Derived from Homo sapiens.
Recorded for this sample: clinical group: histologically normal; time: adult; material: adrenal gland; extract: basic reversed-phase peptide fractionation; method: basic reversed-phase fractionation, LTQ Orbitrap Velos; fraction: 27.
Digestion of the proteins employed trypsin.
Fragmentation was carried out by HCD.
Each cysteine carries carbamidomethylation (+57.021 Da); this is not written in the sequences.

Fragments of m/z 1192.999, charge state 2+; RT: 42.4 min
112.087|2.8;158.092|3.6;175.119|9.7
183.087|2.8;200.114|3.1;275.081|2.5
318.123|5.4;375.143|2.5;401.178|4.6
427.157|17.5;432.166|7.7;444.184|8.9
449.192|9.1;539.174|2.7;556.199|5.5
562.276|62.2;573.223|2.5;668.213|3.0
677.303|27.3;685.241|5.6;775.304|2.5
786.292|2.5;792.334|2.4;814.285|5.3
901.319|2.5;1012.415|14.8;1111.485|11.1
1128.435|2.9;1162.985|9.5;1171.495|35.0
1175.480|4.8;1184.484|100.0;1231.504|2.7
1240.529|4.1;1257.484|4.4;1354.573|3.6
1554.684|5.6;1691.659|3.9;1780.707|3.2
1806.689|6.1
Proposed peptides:
#1 (+43.01)-REDEEESLNEVGYDDIGGCR	almost certain
Modified residues: carbamylation on the N-terminus; Elemental formula: C94H145N29O42S; Theoretical neutral mass: 2383.9823 Da; Matched intensity: 83%; Backbone bonds with an ion: 13 of 19; Order not shown by the fragments: E2-D3, S7-L8, G12-Y13, G17-C19
Marked peaks:
112.087|2.8 [immonium R-NH3];158.092|3.6 [y1-NH3];175.119|9.7 [y1]
183.087|2.8 [n/a];200.114|3.1 [b1];275.081|2.5 [int GGC]
318.123|5.4 [y2-NH3];375.143|2.5 [y3-NH3];401.178|4.6 [n/a]
427.157|17.5 [b3-NH3];432.166|7.7 [y4-NH3];444.184|8.9 [b3]
449.192|9.1 [y4];539.174|2.7 [n/a];556.199|5.5 [b4-NH3]
562.276|62.2 [y5];573.223|2.5 [b4];668.213|3.0 [n/a]
677.303|27.3 [y6];685.241|5.6 [b5-NH3];775.304|2.5 [y7-NH3]
786.292|2.5 [n/a];792.334|2.4 [y7];814.285|5.3 [b6-NH3]
901.319|2.5 [b7-NH3];1012.415|14.8 [y9];1111.485|11.1 [y10]
1128.435|2.9 [b9-NH3];1162.985|9.5 [n/a];1171.495|35.0 [n/a]
1175.480|4.8 [n/a];1184.484|100.0 [p-NH3^2];1231.504|2.7 [n/a]
1240.529|4.1 [y11];1257.484|4.4 [b10-NH3];1354.573|3.6 [y12]
1554.684|5.6 [y14];1691.659|3.9 [b14-NH3];1780.707|3.2 [n/a]
1806.689|6.1 [b15-NH3]